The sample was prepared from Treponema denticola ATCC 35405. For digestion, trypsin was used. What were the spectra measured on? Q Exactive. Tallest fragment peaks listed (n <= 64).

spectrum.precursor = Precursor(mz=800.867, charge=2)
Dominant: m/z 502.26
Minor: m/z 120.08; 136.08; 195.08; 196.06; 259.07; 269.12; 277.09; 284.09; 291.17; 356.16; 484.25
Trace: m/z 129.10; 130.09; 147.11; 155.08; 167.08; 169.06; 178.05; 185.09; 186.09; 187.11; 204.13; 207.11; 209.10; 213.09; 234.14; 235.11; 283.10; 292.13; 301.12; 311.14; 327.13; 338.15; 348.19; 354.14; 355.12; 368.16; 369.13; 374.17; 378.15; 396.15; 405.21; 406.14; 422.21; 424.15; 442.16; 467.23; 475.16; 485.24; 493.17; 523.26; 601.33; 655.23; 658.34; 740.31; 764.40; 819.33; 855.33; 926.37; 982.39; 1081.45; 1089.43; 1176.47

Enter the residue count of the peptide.
Number of residues: 16.

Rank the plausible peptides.
QGDASSSGFYVPGNSK
Assignment confidence: 99%

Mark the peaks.
Imm-F at 120.08, y1-H2O at 129.10, y1-NH3 at 130.09, Imm-Y at 136.08, y1 at 147.11, internal PG at 155.08, b2-NH3 at 169.06, b2 at 186.09, y2 at 234.14, internal PGN at 269.12, b3-H2O at 283.10, b3-NH3 at 284.09, internal SGF at 292.13, b3 at 301.12, y3 at 348.19, b4-H2O at 354.14, b4-NH3 at 355.12, internal PGNS at 356.16, internal GFY at 368.16, y4 at 405.21, b5-NH3 at 442.16, internal GFYV at 467.23, y5-H2O at 484.25, y5-NH3 at 485.24, y5 at 502.26, y6 at 601.33, y7 at 764.40, b9-H2O at 819.33, b10-H2O at 982.39, b11-H2O at 1081.45
Probably mixed in: EM[+15.9949]FSYADGC[+57.0215]TMSGK [z=2] - y2 at 204.13, b2 at 277.09, y3 at 291.17, y4 at 422.21, y5 at 523.26, y7 at 740.31, y8 at 855.33, y9 at 926.37, y10 at 1089.43, y11 at 1176.47